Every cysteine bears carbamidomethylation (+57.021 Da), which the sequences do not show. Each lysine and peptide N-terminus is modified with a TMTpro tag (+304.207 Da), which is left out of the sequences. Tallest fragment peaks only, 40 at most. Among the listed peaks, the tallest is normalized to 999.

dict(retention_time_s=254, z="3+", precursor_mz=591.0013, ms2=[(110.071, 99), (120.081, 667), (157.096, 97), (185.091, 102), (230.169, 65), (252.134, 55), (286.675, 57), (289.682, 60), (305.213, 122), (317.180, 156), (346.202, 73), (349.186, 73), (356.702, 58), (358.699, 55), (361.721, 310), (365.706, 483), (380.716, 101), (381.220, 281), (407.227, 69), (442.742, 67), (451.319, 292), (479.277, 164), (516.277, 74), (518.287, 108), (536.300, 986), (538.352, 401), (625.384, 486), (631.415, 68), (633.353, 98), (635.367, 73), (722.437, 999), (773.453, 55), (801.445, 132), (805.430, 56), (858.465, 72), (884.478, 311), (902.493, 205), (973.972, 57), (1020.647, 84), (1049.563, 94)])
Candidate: SSGPPATFPSSK, 99%
Modified residues: only the fixed ones
Molecular formula: C67[13C]14H129N15[15N]4O24
Monoisotopic mass: 1769.9809 Da
Precursor mass error: +0.7 ppm
Cleavages seen: 9 of 11
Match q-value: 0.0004
Source protein: 2-oxoglutarate dehydrogenase-like, mitochondrial (OGDHL, Q9ULD0)
Position in protein: 33-44
Precursor neutral mass: 1769.982 Da
Residues the ladder does not order: S1-S2, P5-A6
Peak labels: y4 = 722.437 | b3 = 536.300 | imm(F) = 120.081 | y3 = 625.384 | y2 = 538.352 | b7-H2O = 884.478 | y4²⁺ = 361.721 | y1 = 451.319 | b7 = 902.493 | b2 = 479.277 | b6 = 801.445 | whole tag = 305.213 | b3-H2O = 518.287 | internal PS = 185.091 | b4 = 633.353 | internal PS-CO = 157.096 | b8 = 1049.563 | internal GPP = 252.134

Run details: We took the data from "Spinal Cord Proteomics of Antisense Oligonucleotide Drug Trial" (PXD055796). The sample was sourced from Homo sapiens. The sample: run type: fraction series; material: spinal cord tissue; extract: high-pH reversed-phase peptide fraction; fraction: 05. Digestion: trypsin. Data were collected with HCD fragmentation on Orbitrap Astral.